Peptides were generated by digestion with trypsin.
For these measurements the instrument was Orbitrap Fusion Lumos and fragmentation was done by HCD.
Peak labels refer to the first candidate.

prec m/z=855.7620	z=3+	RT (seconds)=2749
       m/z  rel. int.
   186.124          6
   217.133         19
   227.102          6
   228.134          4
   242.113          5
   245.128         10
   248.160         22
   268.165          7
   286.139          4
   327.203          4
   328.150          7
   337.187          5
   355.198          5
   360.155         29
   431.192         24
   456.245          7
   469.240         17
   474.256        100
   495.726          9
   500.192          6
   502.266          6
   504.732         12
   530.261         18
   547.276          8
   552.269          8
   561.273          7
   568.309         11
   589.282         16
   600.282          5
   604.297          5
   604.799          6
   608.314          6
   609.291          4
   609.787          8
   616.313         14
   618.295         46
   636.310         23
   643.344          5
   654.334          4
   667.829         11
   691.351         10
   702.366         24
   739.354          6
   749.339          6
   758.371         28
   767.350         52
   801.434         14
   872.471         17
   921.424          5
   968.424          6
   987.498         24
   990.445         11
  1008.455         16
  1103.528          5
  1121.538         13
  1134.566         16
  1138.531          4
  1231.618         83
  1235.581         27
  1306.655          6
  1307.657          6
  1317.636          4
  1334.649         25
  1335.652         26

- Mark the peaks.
  y2 +TK = 248.16 | y4 +PE = 474.26 | y5 +D = 589.28 | y6 +L = 702.37 | y7 +V = 801.43 | y8 +A = 872.47 | y9 +D = 987.50 | y10 +F = 1134.57 | y11 +P = 1231.62 | y11++ = 616.31 | b3 +PGL = 268.17 | b4 +S = 355.20 | b7 +SGH = 636.31 | b8 +M = 767.35 | b10 +PG = 921.42 | b11 +S = 1008.46 | b11++ = 504.73 | b12 +I = 1121.54 | b12++ = 561.27 | b13 +N = 1235.58 | b13++ = 618.30 | b14 +V = 1334.65 | b14++ = 667.83 | y4-H2O = 456.25 | y5-H2O++ = 286.14 | b4-H2O = 337.19 | b8-H2O = 749.34 | b11-H2O = 990.45 | b11-H2O++ = 495.73 | b12-H2O = 1103.53 | b12-H2O++ = 552.27 | b13-H2O++ = 609.29 | b13-NH3++ = 609.79 | a4 = 327.20 | a7 = 608.31 | a8 = 739.35 | a14 = 1306.66 | internal-PF-CO = 217.13 | internal-PE = 227.10 | internal-IN = 228.13 | internal-PGS = 242.11 | internal-PF = 245.13 | internal-PET = 328.15 | internal-PFD = 360.16 | internal-PFDA = 431.19 | internal-PGSIN = 469.24 | internal-PFDAV = 530.26 | internal-PGSINV = 568.31 | internal-PFDAVL = 643.34 | a14 13C = 1307.66 | b14 13C = 1335.65

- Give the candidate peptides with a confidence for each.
  PGLSSGHMPGSINVPFDAVLDPETK
Probability: 99%